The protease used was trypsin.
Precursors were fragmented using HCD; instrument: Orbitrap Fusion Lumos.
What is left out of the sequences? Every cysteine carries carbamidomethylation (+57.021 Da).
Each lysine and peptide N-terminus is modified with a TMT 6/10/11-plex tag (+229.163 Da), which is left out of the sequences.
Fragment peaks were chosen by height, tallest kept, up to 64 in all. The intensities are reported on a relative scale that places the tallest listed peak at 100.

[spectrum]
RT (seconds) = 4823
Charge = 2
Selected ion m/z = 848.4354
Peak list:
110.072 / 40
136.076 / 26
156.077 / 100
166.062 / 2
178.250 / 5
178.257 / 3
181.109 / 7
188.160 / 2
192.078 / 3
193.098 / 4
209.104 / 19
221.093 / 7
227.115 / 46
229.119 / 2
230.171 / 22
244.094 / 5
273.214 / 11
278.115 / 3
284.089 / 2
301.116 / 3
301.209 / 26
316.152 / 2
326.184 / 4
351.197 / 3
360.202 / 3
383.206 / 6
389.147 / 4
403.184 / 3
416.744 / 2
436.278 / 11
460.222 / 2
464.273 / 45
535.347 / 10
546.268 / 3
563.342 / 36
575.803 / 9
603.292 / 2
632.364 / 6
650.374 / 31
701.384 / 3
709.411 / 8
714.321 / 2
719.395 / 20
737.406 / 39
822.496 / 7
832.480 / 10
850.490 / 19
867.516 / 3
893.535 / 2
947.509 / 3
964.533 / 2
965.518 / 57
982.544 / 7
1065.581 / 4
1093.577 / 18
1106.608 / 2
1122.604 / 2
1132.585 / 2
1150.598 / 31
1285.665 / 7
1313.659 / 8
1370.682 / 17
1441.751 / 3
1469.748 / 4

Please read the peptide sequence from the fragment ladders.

With m/z 848.4354 and charge 2+, the precursor has a neutral mass of 1694.856 Da.

y-ion ladder, read starting at the C-terminus, from H2O plus a proton (19.018):
y1 156.077: +137.059 = H
y2 227.115: +71.038 = A
y3 326.184: +99.069 = V
y4 383.206: +57.022 = G
y5 546.268: +163.062 = Y
y6 603.292: +57.024 = G
Subtracting the last y ion from MH+: 1092.57 = a gap that this step does not resolve

b ladder, starting at 1.007 for a proton, read from the N-terminus:
b1 301.209: +300.202 = A with the terminal +229.16
b2 464.273: +163.064 = Y
b3 563.342: +99.069 = V
b4 650.374: +87.032 = S
b5 737.406: +87.032 = S
b6 850.490: +113.084 = L/I
b7 965.518: +115.028 = D
b8 1093.577: +128.059 = Q
b9 1150.598: +57.021 = G
b10 1313.659: +163.061 = Y
b11 1370.682: +57.023 = G
b12 1469.748: +99.066 = V
Interval from the last b ion to the full peptide (MH+ less H2O): 208.10 = a mass that would fit A + H

With a calculated mass of 1694.847 Da, AYVSSLDQGYGVAH is the matched peptide. The steps do not tell L from I, so the letters chosen there are not shown by the ladders.

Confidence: 99%
Labelled peaks: 156.077 is y(1); 227.115 is y(2); 326.184 is y(3); 383.206 is y(4); 546.268 is y(5); 603.292 is y(6); 301.209 is b(1); 464.273 is b(2); 563.342 is b(3); 650.374 is b(4); 737.406 is b(5); 850.490 is b(6); 965.518 is b(7); 1093.577 is b(8); 1150.598 is b(9); 1313.659 is b(10); 1370.682 is b(11); 1469.748 is b(12); 209.104 is y(2)-H2O; 714.321 is y(7)-NH3; 632.364 is b(4)-H2O; 719.395 is b(5)-H2O; 832.480 is b(6)-H2O; 947.509 is b(7)-H2O; 1132.585 is b(9)-H2O; 273.214 is a(1); 436.278 is a(2); 535.347 is a(3); 709.411 is a(5); 822.496 is a(6); 1065.581 is a(8); 1122.604 is a(9); 1285.665 is a(10); 1441.751 is a(12); 193.098 is GY-CO internal; 221.093 is GY internal; 229.119 is LD internal; 244.094 is DQ internal; 278.115 is GYG internal; 301.116 is DQG internal; 316.152 is SLD internal; 403.184 is SSLD internal; 110.072 is H immonium; 136.076 is Y immonium; 230.171 is cleaved tag